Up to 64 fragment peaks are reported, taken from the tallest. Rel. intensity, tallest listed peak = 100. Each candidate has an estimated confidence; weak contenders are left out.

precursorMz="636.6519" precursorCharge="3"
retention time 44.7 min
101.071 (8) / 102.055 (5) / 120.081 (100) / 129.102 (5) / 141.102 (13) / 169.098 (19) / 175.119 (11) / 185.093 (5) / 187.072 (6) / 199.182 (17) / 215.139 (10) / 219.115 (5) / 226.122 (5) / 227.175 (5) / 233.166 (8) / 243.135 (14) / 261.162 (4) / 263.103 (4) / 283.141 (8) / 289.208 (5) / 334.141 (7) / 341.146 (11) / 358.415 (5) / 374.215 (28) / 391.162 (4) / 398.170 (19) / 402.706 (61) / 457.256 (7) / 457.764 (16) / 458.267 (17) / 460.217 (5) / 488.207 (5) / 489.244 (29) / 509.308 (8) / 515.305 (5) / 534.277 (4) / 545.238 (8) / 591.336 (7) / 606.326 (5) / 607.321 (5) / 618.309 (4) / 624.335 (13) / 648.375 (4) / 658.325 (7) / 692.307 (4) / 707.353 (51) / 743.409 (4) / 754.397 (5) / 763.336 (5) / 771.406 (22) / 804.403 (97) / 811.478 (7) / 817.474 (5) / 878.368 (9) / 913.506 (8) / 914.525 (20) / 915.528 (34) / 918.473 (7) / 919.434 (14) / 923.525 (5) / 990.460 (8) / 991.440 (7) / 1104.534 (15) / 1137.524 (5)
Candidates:
- LIGPQDFFADPAFDQAR - 0.99
Modified residues: none | Elemental formula: C88H126N22O26 | Monoisotopic mass: 1906.9214 Da | Precursor mass error: +6.5 ppm | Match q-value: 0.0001 | Protein match: Fructose-1,6-bisphosphate aldolase/phosphatase (fbp, A0A1M6EZI1) | Position in protein: 302-318 | Neutral mass: 1906.934 Da
Fragment ions: 101.071 is Q immonium, 120.081 is F immonium, 141.102 is internal PA-CO, 169.098 is internal PA, 175.119 is y1, 187.072 is internal AD, 199.182 is a2, 219.115 is internal FA, 227.175 is b2, 263.103 is internal DF, 283.141 is internal GPQ, 334.141 is internal FAD, 341.146 is internal PQD, 374.215 is y3, 391.162 is internal QDF, 398.170 is internal GPQD, 402.706 is y7^2+, 460.217 is y8^2+, 489.244 is y4, 509.308 is b5, 606.326 is b6-H2O, 618.309 is y5-H2O, 624.335 is b6, 707.353 is y6, 743.409 is a7, 771.406 is b7, 804.403 is y7, 918.473 is b8, 919.434 is y8, 990.460 is y9, 1104.534 is b10, 1137.524 is y10

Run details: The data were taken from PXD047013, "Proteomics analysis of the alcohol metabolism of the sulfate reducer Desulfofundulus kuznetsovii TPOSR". Source organism: Desulfofundulus sp. TPOSR. Proteins were proteolysed with trypsin. Instrument: Orbitrap Exploris 480; fragmentation: HCD.